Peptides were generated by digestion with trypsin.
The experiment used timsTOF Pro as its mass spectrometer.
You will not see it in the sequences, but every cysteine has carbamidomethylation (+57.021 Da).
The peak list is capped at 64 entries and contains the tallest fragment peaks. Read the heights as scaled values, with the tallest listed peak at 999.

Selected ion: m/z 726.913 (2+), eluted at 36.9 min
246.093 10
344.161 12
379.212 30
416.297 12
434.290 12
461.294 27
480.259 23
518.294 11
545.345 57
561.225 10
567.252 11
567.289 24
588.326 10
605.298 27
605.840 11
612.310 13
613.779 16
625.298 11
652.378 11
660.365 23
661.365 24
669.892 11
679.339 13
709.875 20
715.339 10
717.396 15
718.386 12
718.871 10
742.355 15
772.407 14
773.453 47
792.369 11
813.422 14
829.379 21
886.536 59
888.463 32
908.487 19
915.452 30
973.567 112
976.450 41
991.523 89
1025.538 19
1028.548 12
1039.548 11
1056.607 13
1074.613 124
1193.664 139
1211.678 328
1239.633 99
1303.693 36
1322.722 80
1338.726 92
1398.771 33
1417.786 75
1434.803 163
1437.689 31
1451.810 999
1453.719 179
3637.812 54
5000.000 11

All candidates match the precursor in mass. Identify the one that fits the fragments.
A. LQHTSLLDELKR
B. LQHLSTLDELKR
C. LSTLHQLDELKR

Answer: A

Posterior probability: 0.99
Fragment assignments: 379.212 b3, 416.297 y3, 480.259 b4, 545.345 y4, 567.289 b5, 660.365 y5, 661.365 y11-H2O++, 773.453 y6, 886.536 y7, 908.487 b8, 973.567 y8, 1056.607 y9-H2O, 1074.613 y9, 1193.664 y10-H2O, 1211.678 y10, 1322.722 y11-NH3